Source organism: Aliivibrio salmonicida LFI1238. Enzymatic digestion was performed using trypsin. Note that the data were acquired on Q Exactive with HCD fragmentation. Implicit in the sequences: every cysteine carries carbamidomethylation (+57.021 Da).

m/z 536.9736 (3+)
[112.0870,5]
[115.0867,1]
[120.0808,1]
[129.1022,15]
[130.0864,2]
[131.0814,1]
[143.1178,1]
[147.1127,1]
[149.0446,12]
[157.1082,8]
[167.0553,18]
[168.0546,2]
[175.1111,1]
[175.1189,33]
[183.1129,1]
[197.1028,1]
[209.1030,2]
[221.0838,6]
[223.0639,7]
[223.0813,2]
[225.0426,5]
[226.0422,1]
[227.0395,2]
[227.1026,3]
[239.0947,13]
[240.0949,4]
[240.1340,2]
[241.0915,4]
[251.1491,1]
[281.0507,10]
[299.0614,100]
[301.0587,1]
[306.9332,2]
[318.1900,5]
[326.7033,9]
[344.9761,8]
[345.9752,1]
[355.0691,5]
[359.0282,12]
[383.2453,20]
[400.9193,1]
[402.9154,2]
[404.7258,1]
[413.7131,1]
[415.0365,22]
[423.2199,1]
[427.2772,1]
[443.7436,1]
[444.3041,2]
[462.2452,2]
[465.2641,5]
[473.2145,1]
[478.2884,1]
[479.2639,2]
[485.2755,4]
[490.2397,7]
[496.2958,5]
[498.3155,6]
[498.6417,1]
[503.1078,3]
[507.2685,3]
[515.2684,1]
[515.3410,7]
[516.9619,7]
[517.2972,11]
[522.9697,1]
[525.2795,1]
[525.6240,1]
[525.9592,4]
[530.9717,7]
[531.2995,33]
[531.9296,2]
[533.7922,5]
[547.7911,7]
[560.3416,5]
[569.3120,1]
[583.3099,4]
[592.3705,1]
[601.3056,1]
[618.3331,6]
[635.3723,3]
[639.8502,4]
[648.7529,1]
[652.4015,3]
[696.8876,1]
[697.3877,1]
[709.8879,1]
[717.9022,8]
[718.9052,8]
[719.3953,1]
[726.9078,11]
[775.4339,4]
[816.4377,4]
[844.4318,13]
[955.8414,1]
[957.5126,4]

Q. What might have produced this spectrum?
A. RGFEKPEIHAIRR, very strong

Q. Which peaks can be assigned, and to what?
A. 112.0870: R-NH3 immonium; 120.0808: F immonium; 157.1082: y1-H2O; 175.1189: y1; 197.1028: b2-NH3; 318.1900: y5-NH3 2+; 326.7033: y5 2+; 383.2453: y6 2+; 413.7131: b7-H2O 2+; 427.2772: y3-NH3; 444.3041: y3; 462.2452: a4; 473.2145: b4-NH3; 478.2884: internal HAIR; 479.2639: b8 2+; 490.2397: b4; 496.2958: y8 2+; 498.3155: y4-NH3; 515.3410: y4; 530.9717: parent-H2O 3+; 531.2995: parent-NH3 3+; 547.7911: b9 2+; 560.3416: y9 2+; 583.3099: b10 2+; 601.3056: b5-NH3; 618.3331: b5; 635.3723: y5-NH3; 639.8502: b11 2+; 652.4015: y5; 717.9022: b12 2+; 726.9078: y12 2+; 816.4377: a7; 844.4318: b7; 957.5126: b8

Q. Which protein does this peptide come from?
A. Acyl-[acyl-carrier-protein]--UDP-N-acetylglucosamine O-acyltransferase (lpxA, B6EJW8), residues 205 to 217.

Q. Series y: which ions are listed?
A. y1, y3, y4, y5, y6, y8, y9 and y12.

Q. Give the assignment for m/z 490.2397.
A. That's b4 at m/z 490.2397, in other words the first 4 residues (RGFE), charge 1+.

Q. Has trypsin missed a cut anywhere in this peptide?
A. Missed sites: 2, after R1 and R12.